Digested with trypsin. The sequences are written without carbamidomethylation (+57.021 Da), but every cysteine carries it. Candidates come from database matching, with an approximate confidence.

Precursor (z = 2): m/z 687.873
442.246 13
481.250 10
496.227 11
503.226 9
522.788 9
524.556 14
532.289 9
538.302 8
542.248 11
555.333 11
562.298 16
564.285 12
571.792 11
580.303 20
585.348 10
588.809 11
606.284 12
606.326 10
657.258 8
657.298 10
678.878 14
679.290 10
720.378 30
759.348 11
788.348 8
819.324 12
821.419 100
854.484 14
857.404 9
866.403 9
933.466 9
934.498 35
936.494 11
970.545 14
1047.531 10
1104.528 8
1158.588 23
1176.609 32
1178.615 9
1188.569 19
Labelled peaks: 606.326 (y6), 720.378 (y8), 821.419 (y9), 934.498 (y10), 1176.609 (y12), 588.809 (y12^2), 522.788 (y11-H2O^2), 1158.588 (y12-H2O), 580.303 (y12-NH3^2), 678.878 (precursor-H2O^2)
Candidates:
1. VVNQLTGGLSGMAK - 90%
Modified residues: none
Formula: C58H103N17O19S
Explained intensity: 46%
Stretches of unproven order: N3-Q4, L9-K14